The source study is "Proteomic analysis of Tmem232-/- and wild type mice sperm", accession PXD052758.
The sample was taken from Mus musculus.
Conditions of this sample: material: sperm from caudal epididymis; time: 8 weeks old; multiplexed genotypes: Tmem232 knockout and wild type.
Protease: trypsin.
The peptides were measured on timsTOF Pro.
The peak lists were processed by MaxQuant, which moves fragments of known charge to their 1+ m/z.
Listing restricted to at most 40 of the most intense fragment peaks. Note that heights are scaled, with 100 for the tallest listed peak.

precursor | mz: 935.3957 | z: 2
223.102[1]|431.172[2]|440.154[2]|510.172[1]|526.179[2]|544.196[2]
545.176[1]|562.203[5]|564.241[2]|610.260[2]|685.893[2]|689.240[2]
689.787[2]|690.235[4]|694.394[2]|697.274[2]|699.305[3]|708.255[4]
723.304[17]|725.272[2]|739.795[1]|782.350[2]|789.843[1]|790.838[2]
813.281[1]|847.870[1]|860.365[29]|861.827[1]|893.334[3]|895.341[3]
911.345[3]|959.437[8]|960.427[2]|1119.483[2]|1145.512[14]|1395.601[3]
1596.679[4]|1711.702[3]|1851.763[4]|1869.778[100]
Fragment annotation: 723.304 y_6 | 860.365 y_7 | 959.437 y_8 | 1145.512 y_9 | 1395.601 y_11 | 1596.679 y_13 | 1711.702 y_14 | 562.203 b_6 | 725.272 b_7 | 911.345 b_8 | 689.787 y_11-NH3 2+ | 789.843 y_13-H2O 2+ | 544.196 b_6-H2O | 545.176 b_6-NH3 | 893.334 b_8-H2O | 697.274 a_7 | 1869.778 prec
Proposed sequence: SADSNSYWVHNSSEMR - very high, 99%
Mods: none
Chemical formula: C77H112N24O29S
Calculated mass: 1868.7748 Da
Precursor error: +1.1 ppm
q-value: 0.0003
Protein: Equatorin (Eqtn, Q9D9V2)
Protein positions: 248-263
Taxon: Mus musculus
Residues the ladder does not order: S1-A2, S4-N5, N11-R16